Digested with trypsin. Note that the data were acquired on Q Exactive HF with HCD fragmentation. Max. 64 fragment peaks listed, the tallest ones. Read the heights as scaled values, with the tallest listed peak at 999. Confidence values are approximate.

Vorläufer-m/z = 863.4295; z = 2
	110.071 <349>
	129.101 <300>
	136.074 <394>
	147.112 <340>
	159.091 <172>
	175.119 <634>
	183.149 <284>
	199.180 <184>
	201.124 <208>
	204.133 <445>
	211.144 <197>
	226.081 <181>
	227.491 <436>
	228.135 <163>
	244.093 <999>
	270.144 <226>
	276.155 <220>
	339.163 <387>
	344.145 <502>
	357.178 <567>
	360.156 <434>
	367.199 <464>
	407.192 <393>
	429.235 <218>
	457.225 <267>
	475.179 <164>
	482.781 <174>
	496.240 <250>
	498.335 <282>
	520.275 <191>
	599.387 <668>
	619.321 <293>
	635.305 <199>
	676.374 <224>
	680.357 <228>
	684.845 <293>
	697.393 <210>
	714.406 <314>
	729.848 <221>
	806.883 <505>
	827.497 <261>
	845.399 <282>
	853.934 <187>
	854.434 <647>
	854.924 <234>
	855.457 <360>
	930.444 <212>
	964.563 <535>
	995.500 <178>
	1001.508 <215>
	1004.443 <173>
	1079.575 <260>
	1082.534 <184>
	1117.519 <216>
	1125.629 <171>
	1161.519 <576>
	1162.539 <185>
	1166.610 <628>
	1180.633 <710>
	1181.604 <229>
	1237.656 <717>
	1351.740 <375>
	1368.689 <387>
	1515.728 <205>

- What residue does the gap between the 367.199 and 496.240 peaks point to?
  The residue matching the gap of 129.041 is glutamate (E), residue mass 129.043.

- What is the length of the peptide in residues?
  16 residues long.

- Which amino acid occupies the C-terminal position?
  K, that is, lysine.

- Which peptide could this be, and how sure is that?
  1) LPGPTVC[+57.0215]ASYALEYGK (confidence 0.99)

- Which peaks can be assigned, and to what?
  y1-18 (129.101); imm Y (136.074); y1 (147.112); a2 (183.149); y2 (204.133); b2 (211.144); y3 (367.199); y8-17^2 (457.225); y4 (496.240); y6 (680.357); y13^2 (729.848); y15^2 (806.883); p-18^2 (854.434); p-17^2 (854.924); y8 (930.444); y9 (1001.508); b11 (1117.519); y10 (1161.519); y14 (1515.728)
Looks chimeric with: ENLMASDHLDTPLLR/2 at m/z 862.94, with y1 (175.119); b2 (244.093); b3 (357.178); y4 (498.335); y5 (599.387); y7 (827.497); y9 (1079.575); y10 (1166.610); y11 (1237.656); y12 (1368.689)